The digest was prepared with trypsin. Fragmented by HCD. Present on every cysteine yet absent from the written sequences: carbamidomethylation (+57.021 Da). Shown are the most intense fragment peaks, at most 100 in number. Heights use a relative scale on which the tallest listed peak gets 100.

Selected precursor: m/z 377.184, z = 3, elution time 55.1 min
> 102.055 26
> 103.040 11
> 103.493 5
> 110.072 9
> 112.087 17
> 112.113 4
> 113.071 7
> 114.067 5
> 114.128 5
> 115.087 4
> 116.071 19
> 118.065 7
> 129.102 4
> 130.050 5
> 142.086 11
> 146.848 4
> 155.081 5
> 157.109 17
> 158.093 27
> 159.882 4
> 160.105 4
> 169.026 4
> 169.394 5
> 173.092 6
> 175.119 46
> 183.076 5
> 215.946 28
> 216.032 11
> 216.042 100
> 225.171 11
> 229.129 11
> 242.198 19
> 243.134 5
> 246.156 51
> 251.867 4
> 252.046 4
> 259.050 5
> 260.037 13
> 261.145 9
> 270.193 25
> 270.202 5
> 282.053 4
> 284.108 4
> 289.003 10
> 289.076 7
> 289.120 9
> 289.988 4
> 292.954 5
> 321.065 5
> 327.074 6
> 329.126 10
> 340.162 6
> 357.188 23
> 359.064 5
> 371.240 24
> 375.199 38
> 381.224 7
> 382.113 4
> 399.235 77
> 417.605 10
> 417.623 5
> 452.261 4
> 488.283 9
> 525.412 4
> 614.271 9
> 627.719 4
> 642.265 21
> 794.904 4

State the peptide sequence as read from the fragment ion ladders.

The precursor at m/z 377.184 with charge 3+ has a neutral mass of 1128.530 Da.

y series read C-terminus first; origin at water plus a proton (19.018):
y1 175.119: +156.101 = R
y2 246.156: +71.037 = A
y3 375.199: +129.043 = E
y4 488.283: +113.084 = L/I
The last y ion falls 641.25 short of MH+, which corresponds to a gap, not read here

The b series goes from the N-terminus, and its starting value is a proton (1.007):
b2 270.193: +269.186 = a gap that may be L/I + R (this step gives no order)
b3 399.235: +129.042 = E
b4 642.265: +243.030 = Y(+79.97)

These singly charged ions give only part of the sequence: <269.186>EY[+79.9663]LEAR. L is written for L/I.

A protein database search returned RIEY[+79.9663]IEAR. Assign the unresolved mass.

RI weighs 269.185, for the gap of 269.186.
Whole peptide: calculated 1128.533 Da, measured 1128.530.

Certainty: high, 99%
Interpreted peaks: 175.119 -> y1, 246.156 -> y2, 375.199 -> y3, 488.283 -> y4, 270.193 -> b2, 399.235 -> b3, 642.265 -> b4, 157.109 -> y1-H2O, 158.093 -> y1-NH3, 229.129 -> y2-NH3, 357.188 -> y3-H2O, 381.224 -> b3-H2O, 242.198 -> a2, 371.240 -> a3, 614.271 -> a4, 243.134 -> int IE, 102.055 -> Imm-E, 112.087 -> Imm-R-NH3, 216.042 -> Imm-Y(ph)